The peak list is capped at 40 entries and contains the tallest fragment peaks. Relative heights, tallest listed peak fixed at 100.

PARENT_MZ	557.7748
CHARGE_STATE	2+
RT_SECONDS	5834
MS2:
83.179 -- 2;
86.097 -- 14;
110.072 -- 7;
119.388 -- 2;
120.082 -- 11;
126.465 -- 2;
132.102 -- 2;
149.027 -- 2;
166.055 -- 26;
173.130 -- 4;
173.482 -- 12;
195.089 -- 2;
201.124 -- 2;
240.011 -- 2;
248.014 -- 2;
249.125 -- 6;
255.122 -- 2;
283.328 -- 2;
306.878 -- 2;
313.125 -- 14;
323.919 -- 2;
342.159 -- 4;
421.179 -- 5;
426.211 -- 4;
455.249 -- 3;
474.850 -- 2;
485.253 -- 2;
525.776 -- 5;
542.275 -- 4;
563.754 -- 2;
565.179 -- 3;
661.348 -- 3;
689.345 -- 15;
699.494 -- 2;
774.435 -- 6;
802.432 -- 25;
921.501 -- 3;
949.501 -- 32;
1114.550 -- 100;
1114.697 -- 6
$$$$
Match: SLFHGFLFM[+15.9949]
Assignment confidence: firm, 99%
PTMs: oxidation on M9
Theoretical neutral mass: 1113.5317 Da
Error: +3.0 ppm
Intensity explained: 84%
Bond coverage: 6 of 8
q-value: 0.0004
Source protein: Sterol O-acyltransferase 1 (SOAT1, P35610)
Protein positions: 220-228
Taxon: Homo sapiens
Observed mass: 1113.535 Da
Stretches of unproven order: S1-L2, F3-H4
Fragment matches: immonium L/I (86.10), immonium H (110.07), immonium F (120.08), y1 (166.06), a2 (173.13), internal HG (195.09), b2 (201.12), y2-CH4SO (249.13), y2 (313.13), internal FHG (342.16), y3 (426.21), b4 (485.25), precursor-CH4SO^2 (525.78), b5 (542.28), a6 (661.35), b6 (689.35), a7 (774.44), b7 (802.43), a8 (921.50), b8 (949.50), precursor (1114.55)

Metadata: The sample was sourced from Homo sapiens. The sample: run type: fraction series; strain: SK-N-MC expressing HLA-A*02:01; material: cells; health: Ewing sarcoma; treatment: untreated; extract: HLA class I peptides (bb7.2 immunoprecipitation); fraction: 6. The peptides were measured without protease digestion. Analysis was carried out on Orbitrap Fusion.